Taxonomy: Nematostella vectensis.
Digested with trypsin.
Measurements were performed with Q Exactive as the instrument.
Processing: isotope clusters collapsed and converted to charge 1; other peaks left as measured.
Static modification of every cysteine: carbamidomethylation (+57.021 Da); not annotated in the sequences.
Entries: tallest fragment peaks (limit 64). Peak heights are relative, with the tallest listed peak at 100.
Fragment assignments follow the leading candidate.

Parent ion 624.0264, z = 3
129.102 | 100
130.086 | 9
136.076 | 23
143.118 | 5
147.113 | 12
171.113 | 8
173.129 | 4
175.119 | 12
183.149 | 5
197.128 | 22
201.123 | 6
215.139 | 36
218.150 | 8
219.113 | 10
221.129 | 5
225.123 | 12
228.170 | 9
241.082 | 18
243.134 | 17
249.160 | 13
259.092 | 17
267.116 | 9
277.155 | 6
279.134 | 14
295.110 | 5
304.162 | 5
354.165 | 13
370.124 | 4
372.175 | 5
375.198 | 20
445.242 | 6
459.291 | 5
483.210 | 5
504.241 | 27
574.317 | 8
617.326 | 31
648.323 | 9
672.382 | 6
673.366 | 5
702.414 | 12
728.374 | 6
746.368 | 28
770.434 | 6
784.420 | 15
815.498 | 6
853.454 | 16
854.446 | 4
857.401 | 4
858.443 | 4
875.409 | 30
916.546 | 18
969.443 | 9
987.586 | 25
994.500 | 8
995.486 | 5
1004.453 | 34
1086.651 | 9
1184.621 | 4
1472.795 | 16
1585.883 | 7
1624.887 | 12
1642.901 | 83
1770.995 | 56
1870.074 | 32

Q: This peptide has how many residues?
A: It contains 17 residues.

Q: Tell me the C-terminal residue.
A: K = lysine.

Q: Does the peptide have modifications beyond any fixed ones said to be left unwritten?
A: None to report.

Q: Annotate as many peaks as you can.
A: 147.113 y(1) +K; 218.150 y(2) +A; 459.291 y(4) +QL; 574.317 y(5) +D; 702.414 y(6) +K; 815.498 y(7) +L; 916.546 y(8) +T; 987.586 y(9) +A; 1086.651 y(10) +V; 672.382 y(12)^2 +EQ; 1472.795 y(13) +E; 1585.883 y(14) +L; 1642.901 y(15) +G; 1770.995 y(16) +K; 228.170 b(2) +VK; 784.420 b(7); 129.102 y(1)-H2O; 130.086 y(1)-NH3; 201.123 y(2)-NH3; 1624.887 y(15)-H2O; 1870.074 precursor; 354.165 internal LEE-H2O; 372.175 internal LEE

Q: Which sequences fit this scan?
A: VKGLEEQVATLKDQLAK - confident

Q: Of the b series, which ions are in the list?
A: b2 and b7.

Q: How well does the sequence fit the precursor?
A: Error +0.1 ppm vs. calculated m/z 624.0263.

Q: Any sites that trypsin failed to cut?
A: The sequence shows 2: after K2 and K12.

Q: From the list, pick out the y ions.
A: y1, y2, y4, y5, y6, y7, y8, y9, y10, y12, y13, y14, y15 and y16.